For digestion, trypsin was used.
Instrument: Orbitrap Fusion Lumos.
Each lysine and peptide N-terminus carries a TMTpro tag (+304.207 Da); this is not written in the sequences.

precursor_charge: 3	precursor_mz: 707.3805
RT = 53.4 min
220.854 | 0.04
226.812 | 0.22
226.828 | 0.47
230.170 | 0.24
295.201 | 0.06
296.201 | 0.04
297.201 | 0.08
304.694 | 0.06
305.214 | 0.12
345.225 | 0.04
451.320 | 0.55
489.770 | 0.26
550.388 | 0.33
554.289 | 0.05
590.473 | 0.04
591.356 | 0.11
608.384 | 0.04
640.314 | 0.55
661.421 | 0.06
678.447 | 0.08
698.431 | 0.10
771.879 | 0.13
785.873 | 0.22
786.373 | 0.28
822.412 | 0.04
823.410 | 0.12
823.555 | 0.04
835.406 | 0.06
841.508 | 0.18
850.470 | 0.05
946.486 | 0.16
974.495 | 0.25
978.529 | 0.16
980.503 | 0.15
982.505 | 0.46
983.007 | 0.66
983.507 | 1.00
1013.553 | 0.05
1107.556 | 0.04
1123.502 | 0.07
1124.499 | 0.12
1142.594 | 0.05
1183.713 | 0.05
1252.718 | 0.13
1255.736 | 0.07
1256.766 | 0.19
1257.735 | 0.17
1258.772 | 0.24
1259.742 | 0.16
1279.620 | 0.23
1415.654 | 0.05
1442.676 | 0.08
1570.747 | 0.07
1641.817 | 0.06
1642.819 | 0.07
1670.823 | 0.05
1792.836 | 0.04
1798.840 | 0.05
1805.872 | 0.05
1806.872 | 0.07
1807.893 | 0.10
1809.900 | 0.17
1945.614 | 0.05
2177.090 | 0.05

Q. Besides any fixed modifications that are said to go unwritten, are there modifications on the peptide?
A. None to report.

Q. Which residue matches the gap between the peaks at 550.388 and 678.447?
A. The observed gap, 128.059, agrees with the residue mass of glutamine (Q), 128.059.

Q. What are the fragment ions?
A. b2(2+) 304.694, tag ion 305.214, y1 451.320, b6(2+) 489.770, y2 550.388, b7(2+) 554.289, b2-NH3 591.356, b2 608.384, b9(2+) 640.314, y3-NH3 661.421, y3 678.447, b11(2+) 785.873, b11(2+) iso1 786.373, b12(2+) 835.406, y4 841.508, b6 978.529, y6 1013.553, b7 1107.556, y7 1142.594, b9 1279.620, b10 1442.676, b11 1570.747

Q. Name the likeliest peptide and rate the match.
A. FRPGTDEGDYQVK
Estimated confidence: very strong, 99%